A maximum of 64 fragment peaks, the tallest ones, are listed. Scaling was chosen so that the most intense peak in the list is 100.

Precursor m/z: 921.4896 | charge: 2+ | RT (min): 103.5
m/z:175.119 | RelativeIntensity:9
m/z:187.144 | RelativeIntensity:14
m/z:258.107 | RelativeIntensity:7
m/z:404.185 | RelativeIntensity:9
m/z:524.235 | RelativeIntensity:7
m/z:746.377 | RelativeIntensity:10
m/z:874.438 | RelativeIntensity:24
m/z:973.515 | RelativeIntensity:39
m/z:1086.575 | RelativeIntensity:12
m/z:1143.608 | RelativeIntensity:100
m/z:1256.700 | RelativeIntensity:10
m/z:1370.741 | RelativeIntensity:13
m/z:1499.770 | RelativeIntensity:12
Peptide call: TLQENIGIVQQTLNDR
Estimated confidence: very high, 99%
Formula: C77H132N24O28
Monoisotopic mass: 1840.9643 Da
Precursor error: +0.2 ppm
Intensity explained: 97%
Backbone bonds with an ion: 10 of 15
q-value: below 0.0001
Protein's organism: Chlamydomonas reinhardtii
Neutral mass: 1840.965 Da
Order taken from the database: T1-Q3, Q11-L13, N14-D15
Peak identities: 175.12 y1+, 187.14 a2+, 258.11 int. QE, 404.19 y3+, 746.38 y6+, 874.44 y7+, 973.52 y8+, 1086.58 y9+, 1143.61 y10+, 1256.70 y11+, 1370.74 y12+, 1499.77 y13+

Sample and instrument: Species: Chlamydomonas reinhardtii. Experimental condition: material: soluble secretome of mating gametes; extract: SDS-PAGE gel slice, tryptic digest. Protease used: trypsin. For these measurements the instrument was Orbitrap Fusion.